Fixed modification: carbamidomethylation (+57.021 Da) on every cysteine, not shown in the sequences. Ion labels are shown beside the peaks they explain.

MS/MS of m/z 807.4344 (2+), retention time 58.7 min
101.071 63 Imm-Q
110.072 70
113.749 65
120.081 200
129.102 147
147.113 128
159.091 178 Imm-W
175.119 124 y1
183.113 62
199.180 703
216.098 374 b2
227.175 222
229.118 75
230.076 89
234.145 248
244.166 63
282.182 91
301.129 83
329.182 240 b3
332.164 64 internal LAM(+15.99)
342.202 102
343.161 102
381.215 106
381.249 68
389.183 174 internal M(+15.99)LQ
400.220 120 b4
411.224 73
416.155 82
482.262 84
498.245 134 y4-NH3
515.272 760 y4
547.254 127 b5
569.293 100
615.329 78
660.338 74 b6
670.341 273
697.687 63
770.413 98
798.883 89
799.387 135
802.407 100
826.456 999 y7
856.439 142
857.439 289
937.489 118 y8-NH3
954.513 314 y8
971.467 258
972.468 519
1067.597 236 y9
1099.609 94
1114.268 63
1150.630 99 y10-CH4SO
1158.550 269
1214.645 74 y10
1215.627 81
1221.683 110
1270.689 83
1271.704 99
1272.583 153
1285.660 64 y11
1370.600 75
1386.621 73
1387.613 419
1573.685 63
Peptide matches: {"TNLAM(+15.99)LQPTIPGWR": 0.90}
Backbone bonds with an ion: 8 of 13
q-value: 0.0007
Organism: Mycobacterium tuberculosis
Precursor neutral mass: 1612.854 Da
Stretches of unproven order: T1-N2, P8-I10, P11-W13
Apparently also in the isolation window: LLDNWDSVTSTFSK/2 at m/z 806.90, with 147.113 y1; 227.175 b2; 234.145 y2; 342.202 b3; 381.215 y3; 482.262 y4; 569.293 y5; 670.341 y6; 856.439 y8; 971.467 y9; 1386.621 y12

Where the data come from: The study's record names Homo sapiens and Mycobacterium tuberculosis H37Rv. Sample details: material: exhaled breath condensate; extract: total protein, trypsin digest. The peptides come from proteins digested with trypsin. These spectra were measured on Q Exactive HF-X.